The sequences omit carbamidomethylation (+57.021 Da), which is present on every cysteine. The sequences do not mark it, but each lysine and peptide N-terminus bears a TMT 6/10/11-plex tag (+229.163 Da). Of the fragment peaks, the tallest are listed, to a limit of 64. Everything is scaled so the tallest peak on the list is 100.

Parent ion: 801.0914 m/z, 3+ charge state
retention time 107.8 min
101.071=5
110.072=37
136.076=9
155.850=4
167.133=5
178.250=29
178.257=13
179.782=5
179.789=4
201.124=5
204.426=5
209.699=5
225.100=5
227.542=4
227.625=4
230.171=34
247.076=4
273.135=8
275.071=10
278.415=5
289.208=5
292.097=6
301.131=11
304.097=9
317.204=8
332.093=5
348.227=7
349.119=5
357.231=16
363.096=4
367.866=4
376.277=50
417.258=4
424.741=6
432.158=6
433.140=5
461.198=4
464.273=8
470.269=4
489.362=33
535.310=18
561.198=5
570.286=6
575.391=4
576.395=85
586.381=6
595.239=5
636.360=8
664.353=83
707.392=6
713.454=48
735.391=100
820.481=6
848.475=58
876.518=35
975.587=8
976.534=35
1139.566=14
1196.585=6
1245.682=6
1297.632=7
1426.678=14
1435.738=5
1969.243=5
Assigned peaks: 101.071 = Imm-Q, 110.072 = Imm-H, 136.076 = Imm-Y, 201.124 = int SL, 225.100 = int HS, 230.171 = whole tag, 273.135 = int YH-CO, 289.208 = a1+, 292.097 = int QM[Dioxidation], 301.131 = int YH, 317.204 = b1+, 348.227 = y4-H2O++, 349.119 = int QM[Dioxidation]G, 357.231 = y4++, 376.277 = y1+, 464.273 = b2+, 489.362 = y2+, 535.310 = b3+, 576.395 = y3+, 636.360 = a4+, 664.353 = b4+, 707.392 = a5+, 713.454 = y4+, 735.391 = b5+, 820.481 = a6+, 848.475 = b6+, 876.518 = y5+, 975.587 = y6+, 976.534 = b7+, 1139.566 = b8+, 1196.585 = b9+, 1245.682 = y9-NH3+, 1297.632 = b10+, 1426.678 = b11+
First choice: SFAEALQM[Dioxidation]GTEVYHSLK, 90%
Modified residues: dioxidation on M8
Formula: C101[13C]8H171N23[15N]2O33S
Theoretical neutral mass: 2400.2401 Da
Share of listed intensity explained: 81%
Bonds covered: 16 of 16
Observed mass: 2400.252 Da
Residues the ladder does not order: none

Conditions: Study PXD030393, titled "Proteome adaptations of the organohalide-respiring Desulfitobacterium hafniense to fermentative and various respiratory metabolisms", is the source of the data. The sample was sourced from Desulfitobacterium hafniense DCB-2. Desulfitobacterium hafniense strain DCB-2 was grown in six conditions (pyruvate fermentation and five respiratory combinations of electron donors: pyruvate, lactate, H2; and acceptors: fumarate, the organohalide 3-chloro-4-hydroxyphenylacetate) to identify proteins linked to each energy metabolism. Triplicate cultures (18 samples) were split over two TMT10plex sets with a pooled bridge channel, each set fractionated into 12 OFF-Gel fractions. Digestion protease: trypsin. Spectra were acquired by HCD fragmentation; the instrument was Orbitrap Fusion Lumos.